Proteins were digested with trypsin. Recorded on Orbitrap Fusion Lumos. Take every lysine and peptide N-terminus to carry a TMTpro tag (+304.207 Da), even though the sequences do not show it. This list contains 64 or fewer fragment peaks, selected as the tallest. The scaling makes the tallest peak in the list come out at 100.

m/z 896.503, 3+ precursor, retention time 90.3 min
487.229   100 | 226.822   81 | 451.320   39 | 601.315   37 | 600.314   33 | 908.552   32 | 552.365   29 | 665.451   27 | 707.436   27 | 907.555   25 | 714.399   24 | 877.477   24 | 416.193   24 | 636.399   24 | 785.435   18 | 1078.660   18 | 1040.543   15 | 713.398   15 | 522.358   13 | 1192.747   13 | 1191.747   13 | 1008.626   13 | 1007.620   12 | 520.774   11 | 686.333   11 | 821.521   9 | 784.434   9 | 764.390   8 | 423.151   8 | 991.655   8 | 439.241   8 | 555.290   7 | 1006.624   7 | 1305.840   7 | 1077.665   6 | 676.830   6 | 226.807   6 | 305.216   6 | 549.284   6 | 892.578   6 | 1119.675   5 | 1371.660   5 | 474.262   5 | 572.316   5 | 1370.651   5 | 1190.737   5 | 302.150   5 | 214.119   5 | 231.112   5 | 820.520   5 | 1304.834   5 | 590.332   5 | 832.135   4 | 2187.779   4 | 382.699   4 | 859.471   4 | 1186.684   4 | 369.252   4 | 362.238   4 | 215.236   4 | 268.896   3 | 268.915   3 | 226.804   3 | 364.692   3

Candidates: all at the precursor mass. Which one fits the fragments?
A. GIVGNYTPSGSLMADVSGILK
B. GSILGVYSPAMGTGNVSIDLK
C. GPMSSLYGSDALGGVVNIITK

C (GPMSSLYGSDALGGVVNIITK). Matched b and y ions stand at 2 for A, 2 for B and 11 for C.

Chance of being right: 0.99
Marked peaks: {"internal GGV": 214.119, "tag ion": 305.216, "b1": 362.238, "internal YGSD": 423.151, "y1": 451.320, "y2": 552.365, "b3-H2O": 572.316, "b3": 590.332, "y3": 665.451, "b5": 764.390, "b6-H2O": 859.471, "b6": 877.477, "y5": 892.578, "y6": 991.655, "b7": 1040.543, "b11": 1370.651, "b11 13C": 1371.660}